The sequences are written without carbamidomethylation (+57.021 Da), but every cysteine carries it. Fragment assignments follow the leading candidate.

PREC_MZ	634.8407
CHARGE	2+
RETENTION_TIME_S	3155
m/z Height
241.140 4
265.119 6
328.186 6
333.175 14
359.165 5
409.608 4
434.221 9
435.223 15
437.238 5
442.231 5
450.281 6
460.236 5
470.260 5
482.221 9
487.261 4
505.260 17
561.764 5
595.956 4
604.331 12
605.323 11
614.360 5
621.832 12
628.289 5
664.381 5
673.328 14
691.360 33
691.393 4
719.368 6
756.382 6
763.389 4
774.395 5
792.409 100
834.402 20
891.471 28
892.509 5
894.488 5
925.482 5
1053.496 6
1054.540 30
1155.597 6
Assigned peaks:
* 265.119 = int(TY)
* 333.175 = y3+
* 434.221 = y4+
* 437.238 = y9-H2O++
* 505.260 = y5+
* 604.331 = y6+
* 691.360 = y7+
* 774.395 = y8-H2O+
* 792.409 = y8+
* 891.471 = y9+
* 1054.540 = y10+
* 1155.597 = y11+
Top candidate: LTYVTSVATGEK
Conf.: confident, 99%
Molecular formula: C56H93N13O20; Theoretical neutral mass: 1267.6660 Da; Share of listed intensity explained: 58%; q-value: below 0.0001; Protein: Lysophospholipase NTE1 (nte1, Q9USJ4); Position in protein: 1232-1243; Residues whose order the peaks leave open: G10-K12

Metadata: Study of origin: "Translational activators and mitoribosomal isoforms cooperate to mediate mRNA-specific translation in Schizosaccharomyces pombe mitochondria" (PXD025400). The origin of the sample is Schizosaccharomyces pombe 927. Experimental condition: material: mitochondria; extract: anti-cMyc immunoprecipitate. Proteins were cut into peptides with trypsin. Run on timsTOF Pro.